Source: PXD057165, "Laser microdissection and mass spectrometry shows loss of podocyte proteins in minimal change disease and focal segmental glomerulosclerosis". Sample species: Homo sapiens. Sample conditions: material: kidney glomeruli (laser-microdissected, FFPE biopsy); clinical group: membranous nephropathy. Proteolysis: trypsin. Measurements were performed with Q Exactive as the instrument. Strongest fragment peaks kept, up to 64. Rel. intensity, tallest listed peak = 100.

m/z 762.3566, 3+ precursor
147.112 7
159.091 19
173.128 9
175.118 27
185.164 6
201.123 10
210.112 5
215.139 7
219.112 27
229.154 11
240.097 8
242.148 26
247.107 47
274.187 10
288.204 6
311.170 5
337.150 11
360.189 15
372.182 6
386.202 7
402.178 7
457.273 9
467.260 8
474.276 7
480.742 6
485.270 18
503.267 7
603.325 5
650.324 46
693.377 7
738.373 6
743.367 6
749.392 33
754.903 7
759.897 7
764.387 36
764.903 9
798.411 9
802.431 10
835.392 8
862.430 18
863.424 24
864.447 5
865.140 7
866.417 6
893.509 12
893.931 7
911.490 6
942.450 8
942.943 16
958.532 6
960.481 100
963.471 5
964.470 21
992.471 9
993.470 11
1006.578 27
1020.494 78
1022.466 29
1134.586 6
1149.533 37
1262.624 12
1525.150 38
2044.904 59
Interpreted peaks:
960.481: y8
242.148: b2
863.424: y7
159.091: imm(W)
485.270: y4-H2O
229.154: y2-NH3
835.392: y14++
402.178: b3
147.112: y1
480.742: y8++
Best hit: IQC[Carbamidomethyl]VDGEWTTLPTC[Carbamidomethyl]VEQVK + a sodium ion in place of a proton (+21.982 Da) (site open) - 40%
Measured neutral mass: 2284.048 Da